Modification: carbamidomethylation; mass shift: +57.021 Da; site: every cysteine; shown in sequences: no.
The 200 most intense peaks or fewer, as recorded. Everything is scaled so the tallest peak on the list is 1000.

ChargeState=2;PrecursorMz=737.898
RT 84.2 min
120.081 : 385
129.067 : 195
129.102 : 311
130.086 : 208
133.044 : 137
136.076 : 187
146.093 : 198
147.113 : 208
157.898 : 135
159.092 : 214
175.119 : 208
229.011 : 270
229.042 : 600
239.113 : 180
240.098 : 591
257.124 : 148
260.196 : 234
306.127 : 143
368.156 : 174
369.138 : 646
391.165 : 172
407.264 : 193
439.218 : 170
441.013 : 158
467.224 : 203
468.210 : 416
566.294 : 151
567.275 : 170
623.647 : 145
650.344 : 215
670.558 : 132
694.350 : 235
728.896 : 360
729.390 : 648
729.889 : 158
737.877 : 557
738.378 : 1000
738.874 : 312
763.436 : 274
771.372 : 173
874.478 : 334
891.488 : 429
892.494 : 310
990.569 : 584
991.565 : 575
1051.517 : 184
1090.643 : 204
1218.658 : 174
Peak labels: y1 = 147.113, y2 = 260.196, y3 = 407.264, y5 = 650.344, y6 = 763.436, y7 = 891.488, y8 = 990.569, y10 = 1218.658, b2 = 257.124, y1-H2O = 129.102, y1-NH3 = 130.086, y7-NH3 = 874.478, b2-H2O = 239.113, b2-NH3 = 240.098, b3-H2O = 368.156, b3-NH3 = 369.138, b4-H2O = 467.224, b4-NH3 = 468.210, b5-H2O = 566.294, b5-NH3 = 567.275, b6-H2O = 694.350, b9-NH3 = 1051.517, prec-H2O^2+ = 728.896, prec-NH3^2+ = 729.390, F immonium = 120.081, prec-NH3^2+ isotope = 729.889, y7 isotope = 892.494, y8 isotope = 991.565
Candidate peptides:
  QQEVVQIDQFLK (firm)
Modifications: none; Share of listed intensity explained: 62%; Protein match: F-box only protein 41 (FBXO41, Q8TF61); Position in protein: 301-312; Species: Homo sapiens; Precursor neutral mass: 1473.781 Da; Residues whose order the peaks leave open: E3-V4, D8-Q9

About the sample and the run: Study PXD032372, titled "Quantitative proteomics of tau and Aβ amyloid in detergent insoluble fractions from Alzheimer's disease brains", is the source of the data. The material is from Homo sapiens. Sample details: material: frontal cortex; clinical group: Alzheimer's disease. The proteins underwent trypsin digestion. The spectra come from Orbitrap Eclipse, and fragmentation was by HCD.